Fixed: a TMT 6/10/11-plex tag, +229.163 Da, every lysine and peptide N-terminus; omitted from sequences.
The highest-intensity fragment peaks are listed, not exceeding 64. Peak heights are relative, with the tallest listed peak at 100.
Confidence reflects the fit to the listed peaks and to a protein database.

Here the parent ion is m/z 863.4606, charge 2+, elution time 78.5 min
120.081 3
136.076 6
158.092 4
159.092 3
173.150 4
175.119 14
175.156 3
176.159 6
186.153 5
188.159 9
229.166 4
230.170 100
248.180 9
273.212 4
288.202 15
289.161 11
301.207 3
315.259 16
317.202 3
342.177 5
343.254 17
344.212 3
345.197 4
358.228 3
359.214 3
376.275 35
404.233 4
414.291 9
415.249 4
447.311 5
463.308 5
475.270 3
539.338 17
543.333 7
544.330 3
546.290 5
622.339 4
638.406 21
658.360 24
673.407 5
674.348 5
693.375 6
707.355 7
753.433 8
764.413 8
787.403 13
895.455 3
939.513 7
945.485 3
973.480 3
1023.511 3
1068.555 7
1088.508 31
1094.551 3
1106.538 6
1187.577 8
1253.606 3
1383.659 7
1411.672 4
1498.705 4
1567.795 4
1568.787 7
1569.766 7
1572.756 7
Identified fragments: 376.275 = y1 | 539.338 = y2 | 638.406 = y3 | 753.433 = y4 | 939.513 = y5 | 1068.555 = y6 | 1383.659 = y9 | 343.254 = b1 | 414.291 = b2 | 543.333 = b3 | 658.360 = b4 | 787.403 = b5 | 973.480 = b6 | 1088.508 = b7 | 1187.577 = b8 | 315.259 = a1 | 945.485 = a6 | 136.076 = imm. Y | 159.092 = imm. W | 230.170 = intact tag
Assignment: IAEDEWDVYK - very strong
Molecular formula: C74[13C]8H122N14[15N]2O24 | Calculated monoisotopic mass: 1724.9027 Da | Error: +2.3 ppm | Matched intensity: 60% | From protein: Beclin-1-like protein (Atg6, Q9VCE1) | Neutral mass: 1724.907 Da | Residues whose order the peaks leave open: none
Probably mixed in: SSAFAAMQAFQPSR, 2+, precursor 864.44. Ions: 175.119 = y1 | 404.233 = b2 | 475.270 = b3 | 622.339 = b4 | 693.375 = b5 | 764.413 = b6 | 895.455 = b7 | 1023.511 = b8 | 1094.551 = b9 | 1106.538 = y10 | 1253.606 = y11 | 1411.672 = y13

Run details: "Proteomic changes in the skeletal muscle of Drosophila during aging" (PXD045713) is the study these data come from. Sample organism: Drosophila melanogaster. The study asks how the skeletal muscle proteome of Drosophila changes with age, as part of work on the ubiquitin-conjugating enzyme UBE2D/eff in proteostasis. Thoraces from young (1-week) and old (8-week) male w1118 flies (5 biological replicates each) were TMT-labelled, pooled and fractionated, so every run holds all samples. The sample: run type: fraction series; strain: w1118; material: thorax (skeletal muscle), male; mixed conditions: age 1 week and 8 weeks; fraction: 7. Proteins were cut into peptides with trypsin. For these measurements the instrument was Orbitrap Fusion and fragmentation was done by HCD.